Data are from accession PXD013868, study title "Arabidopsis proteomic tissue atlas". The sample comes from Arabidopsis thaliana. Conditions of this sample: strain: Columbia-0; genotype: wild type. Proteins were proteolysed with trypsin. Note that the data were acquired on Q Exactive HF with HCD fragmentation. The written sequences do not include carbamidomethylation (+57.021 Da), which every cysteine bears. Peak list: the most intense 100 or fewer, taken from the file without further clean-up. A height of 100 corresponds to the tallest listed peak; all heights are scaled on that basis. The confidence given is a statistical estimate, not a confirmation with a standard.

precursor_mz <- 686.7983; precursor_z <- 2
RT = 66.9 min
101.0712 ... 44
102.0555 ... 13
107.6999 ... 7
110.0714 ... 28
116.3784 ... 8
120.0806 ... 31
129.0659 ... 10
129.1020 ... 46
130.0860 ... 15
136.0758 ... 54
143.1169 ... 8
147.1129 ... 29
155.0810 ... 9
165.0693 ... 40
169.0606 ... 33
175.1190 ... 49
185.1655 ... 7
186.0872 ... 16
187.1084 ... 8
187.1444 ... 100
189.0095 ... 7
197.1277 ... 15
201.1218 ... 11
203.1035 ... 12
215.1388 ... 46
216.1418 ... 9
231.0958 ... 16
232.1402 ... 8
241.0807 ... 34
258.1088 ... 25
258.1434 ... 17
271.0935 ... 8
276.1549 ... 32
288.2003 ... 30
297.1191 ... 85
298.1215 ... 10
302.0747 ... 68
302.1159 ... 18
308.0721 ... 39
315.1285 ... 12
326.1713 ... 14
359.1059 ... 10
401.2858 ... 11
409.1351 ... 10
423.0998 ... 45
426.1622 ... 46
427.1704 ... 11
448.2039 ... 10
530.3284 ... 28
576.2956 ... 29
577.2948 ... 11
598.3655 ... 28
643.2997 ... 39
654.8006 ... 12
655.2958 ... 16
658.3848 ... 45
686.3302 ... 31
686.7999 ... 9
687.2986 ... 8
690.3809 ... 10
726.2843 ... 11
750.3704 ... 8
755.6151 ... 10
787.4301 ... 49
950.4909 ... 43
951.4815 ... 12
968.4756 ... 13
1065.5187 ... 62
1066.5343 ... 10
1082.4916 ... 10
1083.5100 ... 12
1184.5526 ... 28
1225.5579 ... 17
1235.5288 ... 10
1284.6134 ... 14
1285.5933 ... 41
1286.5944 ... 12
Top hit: M[+15.9949]CDYEQELLR 99%
PTMs: oxidation on M1; Chemical formula: C56H89N15O21S2; Monoisotopic mass: 1371.5799 Da; Intensity explained: 30%; Cleavages seen: 9 of 9; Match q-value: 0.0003; Residues the ladder does not order: none
Assignments:
* 101.07 = imm. Q
* 102.06 = imm. E
* 136.08 = imm. Y
* 175.12 = y1
* 288.20 = y2
* 308.07 = b2
* 401.29 = y3
* 423.10 = b3
* 530.33 = y4
* 654.80 = precursor-64^2
* 658.38 = y5
* 686.80 = precursor^2
* 687.30 = precursor^2 isotope
* 787.43 = y6
* 950.49 = y7
* 1065.52 = y8
* 1225.56 = y9